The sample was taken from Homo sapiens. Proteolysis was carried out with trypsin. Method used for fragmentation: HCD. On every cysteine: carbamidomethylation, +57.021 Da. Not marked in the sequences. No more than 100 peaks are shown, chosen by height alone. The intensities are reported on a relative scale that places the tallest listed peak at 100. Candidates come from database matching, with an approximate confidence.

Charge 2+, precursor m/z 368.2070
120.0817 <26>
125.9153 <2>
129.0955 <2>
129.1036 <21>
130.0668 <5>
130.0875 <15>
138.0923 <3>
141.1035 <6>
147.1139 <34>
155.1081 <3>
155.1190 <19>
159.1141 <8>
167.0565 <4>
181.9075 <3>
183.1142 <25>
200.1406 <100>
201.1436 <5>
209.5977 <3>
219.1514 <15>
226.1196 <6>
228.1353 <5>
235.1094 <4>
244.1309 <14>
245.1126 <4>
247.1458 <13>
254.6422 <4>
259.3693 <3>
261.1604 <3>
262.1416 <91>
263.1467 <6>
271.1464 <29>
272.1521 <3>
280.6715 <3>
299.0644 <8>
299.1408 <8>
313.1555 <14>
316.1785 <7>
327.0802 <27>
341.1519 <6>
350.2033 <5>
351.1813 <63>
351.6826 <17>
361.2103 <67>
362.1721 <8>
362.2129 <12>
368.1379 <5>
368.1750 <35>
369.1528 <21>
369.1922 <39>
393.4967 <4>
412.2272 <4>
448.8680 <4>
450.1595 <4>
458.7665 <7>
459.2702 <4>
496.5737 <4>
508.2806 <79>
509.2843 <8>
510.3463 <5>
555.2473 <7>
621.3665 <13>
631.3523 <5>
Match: NLFVDK, 0.98
Modifications: none
Calculated mass: 734.3963 Da
Cleavages seen: 5 of 5
From protein: Baculoviral IAP repeat-containing protein 2 (BIRC2, Q13490)
Protein's organism: Homo sapiens
Residues whose order the peaks leave open: none
Peaks accounted for: 120.0817 imm. F | 129.1036 y1-H2O | 130.0875 y1-NH3 | 147.1139 y1 | 200.1406 a2 | 201.1436 a2 isotope | 219.1514 int. FV-CO | 228.1353 b2 | 244.1309 y2-H2O | 245.1126 y2-NH3 | 247.1458 int. FV | 254.6422 y4 2+ | 261.1604 int. LF | 262.1416 y2 | 263.1467 y2 isotope | 361.2103 y3 | 362.1721 int. FVD | 362.2129 y3 isotope | 508.2806 y4 | 509.2843 y4 isotope | 621.3665 y5